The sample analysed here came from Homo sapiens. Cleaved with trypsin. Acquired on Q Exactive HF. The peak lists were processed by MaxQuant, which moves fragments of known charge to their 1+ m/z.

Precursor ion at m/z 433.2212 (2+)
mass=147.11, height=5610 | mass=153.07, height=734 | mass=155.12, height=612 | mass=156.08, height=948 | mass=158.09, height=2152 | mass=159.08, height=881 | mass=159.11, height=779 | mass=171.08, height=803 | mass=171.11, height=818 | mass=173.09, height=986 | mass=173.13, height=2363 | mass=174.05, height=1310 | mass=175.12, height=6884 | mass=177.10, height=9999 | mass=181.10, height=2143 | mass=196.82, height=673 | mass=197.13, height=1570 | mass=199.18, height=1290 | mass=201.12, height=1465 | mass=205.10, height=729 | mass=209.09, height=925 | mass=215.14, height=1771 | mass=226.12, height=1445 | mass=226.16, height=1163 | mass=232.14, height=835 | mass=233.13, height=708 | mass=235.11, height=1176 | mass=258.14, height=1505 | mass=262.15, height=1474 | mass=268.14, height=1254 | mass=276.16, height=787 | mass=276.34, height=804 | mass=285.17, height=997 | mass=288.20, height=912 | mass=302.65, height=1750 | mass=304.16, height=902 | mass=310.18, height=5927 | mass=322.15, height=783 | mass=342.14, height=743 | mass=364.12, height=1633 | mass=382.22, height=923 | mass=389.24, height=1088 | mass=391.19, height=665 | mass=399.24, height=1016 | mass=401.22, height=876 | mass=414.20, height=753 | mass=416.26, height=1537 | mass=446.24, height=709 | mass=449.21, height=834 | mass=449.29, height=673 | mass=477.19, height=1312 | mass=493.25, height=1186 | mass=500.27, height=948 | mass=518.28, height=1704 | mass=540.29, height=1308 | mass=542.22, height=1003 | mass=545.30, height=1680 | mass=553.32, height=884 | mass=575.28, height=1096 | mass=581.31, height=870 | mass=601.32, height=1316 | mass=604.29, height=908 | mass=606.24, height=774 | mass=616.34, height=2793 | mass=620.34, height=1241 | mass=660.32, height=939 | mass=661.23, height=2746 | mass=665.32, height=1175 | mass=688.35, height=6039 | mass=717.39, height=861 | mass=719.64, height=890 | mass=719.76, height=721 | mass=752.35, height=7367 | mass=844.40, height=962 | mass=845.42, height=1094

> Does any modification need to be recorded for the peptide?
Yes. The peptide carries the following: oxidation on M3.

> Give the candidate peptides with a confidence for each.
LSM[Oxidation]EIEK - very high, 99%

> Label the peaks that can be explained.
147.11 → y1
173.13 → a2
201.12 → b2
258.14 → y2-H2O
276.16 → y2
364.12 → SM[Oxidation]E internal
389.24 → y3
401.22 → prec-CH4SO++
477.19 → b4
500.27 → y4-H2O
518.28 → y4
601.32 → y5-CH4SO
665.32 → y5
688.35 → y6-CH4SO
752.35 → y6

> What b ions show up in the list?
b2 and b4.

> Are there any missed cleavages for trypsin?
There are none.

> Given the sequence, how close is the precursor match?
Computed m/z 433.2204, giving +1.8 ppm error.